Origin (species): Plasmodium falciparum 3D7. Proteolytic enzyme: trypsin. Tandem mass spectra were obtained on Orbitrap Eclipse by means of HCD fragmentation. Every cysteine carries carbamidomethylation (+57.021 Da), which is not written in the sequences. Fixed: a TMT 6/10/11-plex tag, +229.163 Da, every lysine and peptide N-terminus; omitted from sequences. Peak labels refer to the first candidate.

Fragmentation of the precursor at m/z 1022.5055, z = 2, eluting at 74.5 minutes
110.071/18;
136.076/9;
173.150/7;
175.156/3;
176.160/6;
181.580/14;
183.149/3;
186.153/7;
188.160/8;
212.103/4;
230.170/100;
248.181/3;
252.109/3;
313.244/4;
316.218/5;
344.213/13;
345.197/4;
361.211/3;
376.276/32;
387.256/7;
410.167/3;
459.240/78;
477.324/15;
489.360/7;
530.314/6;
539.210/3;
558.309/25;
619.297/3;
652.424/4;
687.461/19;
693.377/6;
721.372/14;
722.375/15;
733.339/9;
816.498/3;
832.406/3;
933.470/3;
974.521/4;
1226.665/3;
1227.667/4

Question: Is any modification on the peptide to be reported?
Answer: Yes, the peptide carries phosphorylation on S7.

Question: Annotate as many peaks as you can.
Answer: y1 at 376.28; y2 at 477.32; y4 at 687.46; y5 at 816.50; b1 at 344.21; b2 at 459.24; b3 at 558.31; b4 at 721.37; a1 at 316.22; a3 at 530.31; a4 at 693.38; internal PN at 212.10; imm(Y) at 136.08; cleaved tag at 230.17

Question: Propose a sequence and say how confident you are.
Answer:
  NDVYPNS(+79.97)EEPITK 0.98

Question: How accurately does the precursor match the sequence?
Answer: We calculate m/z 1022.5057, so the error is -0.1 ppm.

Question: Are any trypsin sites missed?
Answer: Zero missed sites.